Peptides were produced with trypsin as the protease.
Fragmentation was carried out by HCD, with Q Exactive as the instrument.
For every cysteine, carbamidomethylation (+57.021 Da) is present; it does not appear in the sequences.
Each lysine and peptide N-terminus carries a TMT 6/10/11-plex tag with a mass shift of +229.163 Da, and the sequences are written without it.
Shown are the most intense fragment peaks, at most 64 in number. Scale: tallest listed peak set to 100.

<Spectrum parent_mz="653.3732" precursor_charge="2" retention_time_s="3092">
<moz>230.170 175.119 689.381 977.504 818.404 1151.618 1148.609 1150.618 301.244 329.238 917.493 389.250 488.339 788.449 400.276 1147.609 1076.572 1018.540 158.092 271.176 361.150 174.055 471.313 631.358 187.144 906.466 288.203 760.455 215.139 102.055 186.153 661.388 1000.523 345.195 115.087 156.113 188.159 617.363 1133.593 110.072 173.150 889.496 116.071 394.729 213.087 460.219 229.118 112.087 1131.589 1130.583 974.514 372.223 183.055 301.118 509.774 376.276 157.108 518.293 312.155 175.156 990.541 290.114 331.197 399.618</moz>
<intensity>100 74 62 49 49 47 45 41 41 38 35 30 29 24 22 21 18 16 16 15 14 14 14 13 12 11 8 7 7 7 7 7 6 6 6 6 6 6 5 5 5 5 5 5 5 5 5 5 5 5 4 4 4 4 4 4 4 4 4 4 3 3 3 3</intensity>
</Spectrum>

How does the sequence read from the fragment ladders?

From precursor m/z 653.3732 and charge 2+, the neutral mass comes to 1304.732 Da.

y fragments, read from the C-terminus, starting with one water and one proton (19.018):
y1 175.119: +156.101 = R
y2 288.203: +113.084 = L/I
y3 389.250: +101.047 = T
y4 518.293: +129.043 = E
y5 617.363: +99.070 = V
y 906.466: +289.103 = residues not identified by this step
y 977.504: +71.038 = A
Beyond the last y ion, up to the whole peptide (MH+): 328.24 = V with the terminal +229.16

b ladder as read from the N-terminus, with a proton (1.007) as the base:
b1 329.238: +328.231 = V with the terminal +229.16
b2 400.276: +71.038 = A
b3 471.313: +71.037 = A
b 689.381: +218.068 = possibly A + M(+15.99), or M + S (order not shown)
b 788.449: +99.068 = V
b 917.493: +129.044 = E
b 1018.540: +101.047 = T
Beyond the last b ion, up to the whole peptide (MH+, less water): 269.19 = possibly L/I + R (order not shown)

From these steps alone: VAA[gap 218.068]VETLR. Each L may be isoleucine.

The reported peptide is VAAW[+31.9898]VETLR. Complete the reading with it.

W[+31.9898] weighs 218.069, for the gap of 218.068.
Total: 1304.729 Da calculated, 1304.732 Da from the precursor.

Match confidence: high, 90%
Fragment annotation: whole tag at 230.170; y(1) at 175.119; b(4) at 689.381; y(8) at 977.504; y(6)-17 at 818.404; a(1) at 301.244; b(1) at 329.238; b(6) at 917.493; y(3) at 389.250; b(5) at 788.449; b(2) at 400.276; b(7) at 1018.540; y(1)-17 at 158.092; y(2)-17 at 271.176; internal AAW[+31.9898] at 361.150; b(3) at 471.313; internal TL-28 at 187.144; y(7) at 906.466; y(2) at 288.203; a(5) at 760.455; internal TL at 215.139; imm E at 102.055; a(4) at 661.388; b(7)-18 at 1000.523; y(5) at 617.363; a(6) at 889.496; internal AAW[+31.9898]V at 460.219; internal VE at 229.118; imm R-17 at 112.087; y(3)-17 at 372.223; y(1)-18 at 157.108; y(4) at 518.293; a(7) at 990.541; internal AW[+31.9898] at 290.114